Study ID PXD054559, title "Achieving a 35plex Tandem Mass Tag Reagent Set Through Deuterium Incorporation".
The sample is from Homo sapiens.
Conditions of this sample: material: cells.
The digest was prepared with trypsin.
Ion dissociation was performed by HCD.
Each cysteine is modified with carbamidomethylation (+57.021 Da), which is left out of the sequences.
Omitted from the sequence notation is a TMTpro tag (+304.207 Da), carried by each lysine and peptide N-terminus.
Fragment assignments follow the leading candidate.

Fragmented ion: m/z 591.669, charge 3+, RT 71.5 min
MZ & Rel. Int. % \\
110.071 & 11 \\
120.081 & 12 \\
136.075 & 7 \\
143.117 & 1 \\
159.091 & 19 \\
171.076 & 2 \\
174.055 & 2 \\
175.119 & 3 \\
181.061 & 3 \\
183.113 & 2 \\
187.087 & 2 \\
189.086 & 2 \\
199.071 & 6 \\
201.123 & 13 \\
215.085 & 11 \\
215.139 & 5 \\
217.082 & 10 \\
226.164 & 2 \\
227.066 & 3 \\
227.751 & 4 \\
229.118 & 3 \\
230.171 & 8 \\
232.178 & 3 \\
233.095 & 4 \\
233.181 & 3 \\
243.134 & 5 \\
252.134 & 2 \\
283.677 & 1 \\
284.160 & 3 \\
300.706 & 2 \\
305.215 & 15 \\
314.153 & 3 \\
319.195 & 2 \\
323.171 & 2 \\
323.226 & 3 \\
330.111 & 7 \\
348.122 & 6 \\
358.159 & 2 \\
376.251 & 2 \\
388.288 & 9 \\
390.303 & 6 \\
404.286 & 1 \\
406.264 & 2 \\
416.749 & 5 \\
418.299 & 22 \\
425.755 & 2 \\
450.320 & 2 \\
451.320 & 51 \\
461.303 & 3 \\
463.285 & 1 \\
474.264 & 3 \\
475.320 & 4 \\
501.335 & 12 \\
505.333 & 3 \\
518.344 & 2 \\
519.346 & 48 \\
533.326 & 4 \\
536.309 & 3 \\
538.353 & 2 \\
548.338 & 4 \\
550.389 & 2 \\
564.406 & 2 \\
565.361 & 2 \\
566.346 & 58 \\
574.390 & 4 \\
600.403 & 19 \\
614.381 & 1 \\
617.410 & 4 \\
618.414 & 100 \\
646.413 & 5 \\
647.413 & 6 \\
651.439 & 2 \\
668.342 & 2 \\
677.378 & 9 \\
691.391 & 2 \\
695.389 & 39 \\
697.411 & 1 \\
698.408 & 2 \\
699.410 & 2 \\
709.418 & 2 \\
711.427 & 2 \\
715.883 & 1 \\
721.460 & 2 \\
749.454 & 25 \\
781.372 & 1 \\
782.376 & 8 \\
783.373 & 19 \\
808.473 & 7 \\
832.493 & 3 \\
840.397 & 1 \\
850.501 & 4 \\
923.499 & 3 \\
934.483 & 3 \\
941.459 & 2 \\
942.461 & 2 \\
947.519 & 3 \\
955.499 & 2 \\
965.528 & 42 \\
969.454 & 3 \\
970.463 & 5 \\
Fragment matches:
451.32 → y1
226.16 → y1(2+)
566.35 → y2
283.68 → y2(2+)
695.39 → y3
808.47 → y4
923.50 → y5
418.30 → b1
519.35 → b2
618.41 → b3
749.45 → b4
850.50 → b5
965.53 → b6
548.34 → y2-H2O
677.38 → y3-H2O
501.34 → b2-H2O
600.40 → b3-H2O
832.49 → b5-H2O
947.52 → b6-H2O
390.30 → a1
721.46 → a4
183.11 → int. TV-H2O
189.09 → int. TD-CO
199.07 → int. TD-H2O
201.12 → int. TV
215.09 → int. MT-H2O
215.14 → int. LE-CO
217.08 → int. TD
229.12 → int. DL
233.10 → int. MT
243.13 → int. LE
330.11 → int. MTD-H2O
348.12 → int. MTD
358.16 → int. DLE
305.22 → cleaved tag
Ranking:
1) LTVMTDLEDK - 99%
Modifications: only the fixed ones
Elemental formula: C65[13C]14H135N13[15N]4O25S
Calculated monoisotopic mass: 1771.9887 Da
Bonds covered: 9 of 9
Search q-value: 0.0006
Source protein: Vesicular integral-membrane protein VIP36 (LMAN2, Q12907)
Protein positions: 224-233
Measured neutral mass: 1771.985 Da
Residues the ladder does not order: none